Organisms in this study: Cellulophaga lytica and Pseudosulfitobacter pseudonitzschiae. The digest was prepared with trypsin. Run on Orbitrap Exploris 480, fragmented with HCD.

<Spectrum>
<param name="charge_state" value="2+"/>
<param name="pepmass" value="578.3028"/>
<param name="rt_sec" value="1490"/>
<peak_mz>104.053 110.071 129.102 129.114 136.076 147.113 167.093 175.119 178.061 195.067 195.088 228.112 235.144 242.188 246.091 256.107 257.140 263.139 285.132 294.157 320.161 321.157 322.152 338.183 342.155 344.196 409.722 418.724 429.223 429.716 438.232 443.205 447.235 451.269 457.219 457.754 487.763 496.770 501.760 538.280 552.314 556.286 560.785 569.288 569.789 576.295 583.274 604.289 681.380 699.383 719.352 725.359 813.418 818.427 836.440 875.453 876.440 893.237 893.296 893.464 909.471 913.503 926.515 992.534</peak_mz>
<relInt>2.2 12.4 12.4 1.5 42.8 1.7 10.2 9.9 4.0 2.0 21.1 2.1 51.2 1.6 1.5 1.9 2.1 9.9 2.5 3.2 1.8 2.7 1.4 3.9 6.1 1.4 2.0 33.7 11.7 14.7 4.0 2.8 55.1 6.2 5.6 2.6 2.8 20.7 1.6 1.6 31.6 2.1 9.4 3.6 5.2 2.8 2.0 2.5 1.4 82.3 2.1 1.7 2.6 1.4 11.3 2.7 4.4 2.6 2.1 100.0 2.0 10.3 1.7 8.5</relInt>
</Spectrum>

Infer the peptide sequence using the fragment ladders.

Precursor: m/z 578.3028; charge: 2+; neutral mass: 1154.591 Da.

y series | from C-terminus | start H2O + H+ (19.018):
y1 175.119: +156.101 = R
y2 338.183: +163.064 = Y
y3 451.269: +113.086 = L/I
y4 552.314: +101.045 = T
y5 699.383: +147.069 = F
y6 836.440: +137.057 = H
y7 893.464: +57.024 = G
y8 992.534: +99.070 = V
Gap from the last y ion to MH+: 163.06 = Y

b series (read from the N-terminus; start 1.007, a proton):
b2 263.139: +262.132 = possibly V + Y
b3 320.161: +57.022 = G
b4 457.219: +137.058 = H
b5 604.289: +147.070 = F
b7 818.427: +214.138 = possibly L/I + T
Remainder from the last b ion to MH+ minus water: 319.16 = possibly R + Y

The peptide comes out as YVGHFTLYR, calculated mass 1154.587 Da. The steps do not tell L from I, so the letters chosen there are not shown by the ladders.

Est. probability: 0.99
Fragment matches: 893.46 -> y7 | 699.38 -> y5 | 447.24 -> y7(2+) | 235.14 -> a2 | 136.08 -> immonium Y | 418.72 -> y6(2+) | 552.31 -> y4 | 195.09 -> internal GH | 496.77 -> y8(2+) | 110.07 -> immonium H | 429.22 -> a4 | 836.44 -> y6 | 167.09 -> internal GH-28 | 263.14 -> b2 | 175.12 -> y1 | 992.53 -> y8 | 451.27 -> y3 | 342.16 -> internal GHF | 457.22 -> b4 | 569.79 -> precursor-17(2+) | 876.44 -> y7-17 | 438.23 -> y7-18(2+) | 338.18 -> y2 | 294.16 -> internal VGH | 576.30 -> a5 | 443.21 -> internal GHFT | 487.76 -> y8-18(2+) | 321.16 -> y2-17 | 875.45 -> y7-18 | 604.29 -> b5 | 285.13 -> internal HF | 257.14 -> internal HF-28 | 409.72 -> y6-18(2+) | 320.16 -> b3 | 129.11 -> immonium R | 818.43 -> b7